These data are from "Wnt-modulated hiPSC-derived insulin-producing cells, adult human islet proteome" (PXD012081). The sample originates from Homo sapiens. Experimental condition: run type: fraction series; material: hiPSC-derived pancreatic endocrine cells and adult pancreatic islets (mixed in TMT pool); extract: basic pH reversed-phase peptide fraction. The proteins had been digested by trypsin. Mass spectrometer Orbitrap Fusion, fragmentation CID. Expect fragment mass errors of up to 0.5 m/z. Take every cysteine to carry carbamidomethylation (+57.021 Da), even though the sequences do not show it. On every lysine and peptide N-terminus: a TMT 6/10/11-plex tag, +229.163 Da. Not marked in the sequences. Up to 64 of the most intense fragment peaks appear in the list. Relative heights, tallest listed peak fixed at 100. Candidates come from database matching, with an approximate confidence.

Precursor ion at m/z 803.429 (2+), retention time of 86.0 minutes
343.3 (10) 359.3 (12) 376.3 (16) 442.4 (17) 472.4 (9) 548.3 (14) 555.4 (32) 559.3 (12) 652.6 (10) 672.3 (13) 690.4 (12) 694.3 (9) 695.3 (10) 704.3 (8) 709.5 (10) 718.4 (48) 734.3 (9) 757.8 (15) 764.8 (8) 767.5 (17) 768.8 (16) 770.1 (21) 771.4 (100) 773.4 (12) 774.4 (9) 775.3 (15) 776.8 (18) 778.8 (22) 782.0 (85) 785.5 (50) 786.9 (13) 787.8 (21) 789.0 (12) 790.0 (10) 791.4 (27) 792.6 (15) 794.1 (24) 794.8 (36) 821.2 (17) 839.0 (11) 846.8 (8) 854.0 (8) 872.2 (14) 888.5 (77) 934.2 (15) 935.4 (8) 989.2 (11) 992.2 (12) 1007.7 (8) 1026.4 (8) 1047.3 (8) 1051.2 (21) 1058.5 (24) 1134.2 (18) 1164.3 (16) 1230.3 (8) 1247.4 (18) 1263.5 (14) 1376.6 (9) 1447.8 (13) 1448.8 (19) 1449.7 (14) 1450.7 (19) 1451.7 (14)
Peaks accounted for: 472.4: b2, 548.3: y4, 559.3: b3, 672.3: b4, 734.3: y6, 785.5: b5, 821.2: y7, 872.2: b6, 934.2: y8, 935.4: y8 isotope, 1047.3: y9, 1058.5: b8, 1247.4: y11
Assignment: ELSLLSGEVCNR - 99%
PTMs: only the fixed ones | Theoretical neutral mass: 1604.8395 Da | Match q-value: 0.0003 | Observed mass: 1604.843 Da